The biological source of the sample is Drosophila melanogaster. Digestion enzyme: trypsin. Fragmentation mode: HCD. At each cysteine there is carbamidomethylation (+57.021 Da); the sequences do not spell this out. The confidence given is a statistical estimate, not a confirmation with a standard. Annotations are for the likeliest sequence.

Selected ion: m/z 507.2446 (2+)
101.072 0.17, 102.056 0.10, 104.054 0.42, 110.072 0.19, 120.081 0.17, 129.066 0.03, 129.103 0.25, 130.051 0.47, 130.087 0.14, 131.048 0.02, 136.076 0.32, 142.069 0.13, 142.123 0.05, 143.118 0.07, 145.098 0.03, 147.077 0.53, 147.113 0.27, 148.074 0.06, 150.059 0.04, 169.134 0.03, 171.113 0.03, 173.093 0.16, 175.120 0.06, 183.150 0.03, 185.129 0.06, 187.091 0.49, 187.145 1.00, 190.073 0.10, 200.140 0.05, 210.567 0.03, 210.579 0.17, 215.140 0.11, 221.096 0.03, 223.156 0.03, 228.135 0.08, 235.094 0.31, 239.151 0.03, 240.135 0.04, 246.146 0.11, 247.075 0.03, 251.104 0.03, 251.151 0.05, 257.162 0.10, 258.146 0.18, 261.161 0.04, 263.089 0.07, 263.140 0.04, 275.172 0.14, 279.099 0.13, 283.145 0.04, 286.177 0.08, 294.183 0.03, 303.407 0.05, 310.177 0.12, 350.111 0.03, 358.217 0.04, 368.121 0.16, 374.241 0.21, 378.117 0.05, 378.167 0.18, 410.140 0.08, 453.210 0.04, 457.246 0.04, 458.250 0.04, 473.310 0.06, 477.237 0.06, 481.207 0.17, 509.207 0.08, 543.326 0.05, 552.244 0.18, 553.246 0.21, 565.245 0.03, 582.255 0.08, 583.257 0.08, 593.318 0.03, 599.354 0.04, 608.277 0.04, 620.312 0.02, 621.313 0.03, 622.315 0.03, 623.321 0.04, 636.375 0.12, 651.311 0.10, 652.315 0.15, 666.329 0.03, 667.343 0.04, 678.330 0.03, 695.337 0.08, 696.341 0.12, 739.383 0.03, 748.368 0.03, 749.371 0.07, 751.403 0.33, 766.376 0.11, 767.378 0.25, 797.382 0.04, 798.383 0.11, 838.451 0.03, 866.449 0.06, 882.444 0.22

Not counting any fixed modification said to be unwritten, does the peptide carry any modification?
No, there is none to report.

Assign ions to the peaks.
147.113 y1 +K | 275.172 y2 +Q | 374.241 y3 +V | 473.310 y4 +V | 636.375 y5 +Y | 751.403 y6 +D | 882.444 y7 +M | 263.089 b2 +MM | 378.117 b3 +D | 129.103 y1-H2O | 130.087 y1-NH3 | 257.162 y2-H2O | 258.146 y2-NH3 | 310.177 y5-NH3 2+ | 235.094 a2 | 378.167 internal DYV | 410.140 internal MDY | 477.237 internal DYVV | 509.207 internal MDYV | 101.072 immonium Q | 104.054 immonium M | 136.076 immonium Y

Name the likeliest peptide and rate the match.
MMDYVVQK
Confidence: 99%

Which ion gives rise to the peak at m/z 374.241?
The m/z 374.241 peak is y3, meaning the last 3 residues (VQK), charge 1+.